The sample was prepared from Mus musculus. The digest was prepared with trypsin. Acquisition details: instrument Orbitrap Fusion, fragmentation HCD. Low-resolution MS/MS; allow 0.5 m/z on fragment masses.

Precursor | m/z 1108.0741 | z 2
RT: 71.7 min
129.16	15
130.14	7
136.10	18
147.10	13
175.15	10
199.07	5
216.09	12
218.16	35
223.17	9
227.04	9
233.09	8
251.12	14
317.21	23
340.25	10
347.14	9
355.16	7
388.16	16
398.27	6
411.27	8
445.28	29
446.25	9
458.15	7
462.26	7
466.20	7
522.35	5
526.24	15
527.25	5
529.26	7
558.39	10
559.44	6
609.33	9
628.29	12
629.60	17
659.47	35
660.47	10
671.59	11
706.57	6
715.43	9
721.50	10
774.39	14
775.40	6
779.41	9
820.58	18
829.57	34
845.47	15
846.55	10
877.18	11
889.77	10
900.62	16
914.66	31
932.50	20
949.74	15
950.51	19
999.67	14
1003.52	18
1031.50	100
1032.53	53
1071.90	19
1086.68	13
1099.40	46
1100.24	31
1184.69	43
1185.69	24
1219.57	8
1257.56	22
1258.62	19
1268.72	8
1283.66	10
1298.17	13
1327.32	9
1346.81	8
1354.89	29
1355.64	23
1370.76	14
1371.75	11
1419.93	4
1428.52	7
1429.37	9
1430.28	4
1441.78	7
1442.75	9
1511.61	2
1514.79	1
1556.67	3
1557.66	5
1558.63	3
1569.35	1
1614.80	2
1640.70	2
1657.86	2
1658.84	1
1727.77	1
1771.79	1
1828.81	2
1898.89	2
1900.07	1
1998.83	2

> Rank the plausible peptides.
VSSGRDLNCVPEIADTLGAVAK
Estimated probability: 0.99

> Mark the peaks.
  147.10 y1
  218.16 y2
  317.21 y3
  388.16 y4
  445.28 y5
  558.39 y6
  659.47 y7
  774.39 y8
  845.47 y9
  1184.69 y12
  1283.66 y13
  715.43 b7
  932.50 b9
  1031.50 b10
  1257.56 b12
  1370.76 b13
  1441.78 b14
  721.50 b14^2
  1556.67 b15
  1657.86 b16
  914.66 b18^2
  1898.89 b19
  999.67 b20^2
  129.16 y1-18
  1640.70 b16-17
  1003.52 a10
  829.57 b8 or b16^2
  1099.40 parent-18^2
  446.25 y5 13C
  660.47 y7 13C
  775.40 y8 13C
  846.55 y9 13C
  1032.53 b10 13C
  1185.69 y12 13C
  1258.62 b12 13C
  1371.75 b13 13C
  1658.84 b16 13C
  1900.07 b19 13C

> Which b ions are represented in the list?
b7, b9, b10, b12, b13, b14, b15, b16, b18, b19 and b20.

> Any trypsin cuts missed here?
1, C-terminal to R5.

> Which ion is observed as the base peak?
You are looking at b10 at m/z 1031.50, which corresponds to the first 10 residues (VSSGRDLNCV), charge 1+.

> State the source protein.
Protein arginine N-methyltransferase 5 (Prmt5, Q8CIG8), residues 14 to 35.